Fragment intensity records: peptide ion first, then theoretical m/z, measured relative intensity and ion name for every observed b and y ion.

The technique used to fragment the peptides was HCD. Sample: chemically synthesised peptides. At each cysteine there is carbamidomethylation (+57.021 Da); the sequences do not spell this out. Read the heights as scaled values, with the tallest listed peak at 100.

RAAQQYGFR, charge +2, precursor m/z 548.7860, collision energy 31
175.119	100	y1
214.124	1	b4 2+
228.146	6	b2
278.154	7	b5 2+
299.183	8	b3
322.187	4	y2
359.685	6	b6 2+
379.209	13	y3
388.196	9	b7 2+
427.241	24	b4
542.272	19	y4
555.300	59	b5
670.331	14	y5
718.363	39	b6
775.385	61	b7
798.389	14	y6
869.426	40	y7
922.453	54	b8
940.464	81	y8

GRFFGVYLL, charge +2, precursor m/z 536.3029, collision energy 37
132.102	43	y1
214.130	9	b2
245.186	34	y2
565.288	24	b5
664.357	100	b6
827.420	99	b7
940.504	9	b8

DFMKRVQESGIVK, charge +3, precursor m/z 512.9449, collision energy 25
147.113	52	y1
246.181	9	y2
263.103	23	b2
508.298	22	y9 2+
572.346	45	y10 2+
589.785	9	b10 2+
637.866	100	y11 2+
646.327	42	b11 2+
695.861	41	b12 2+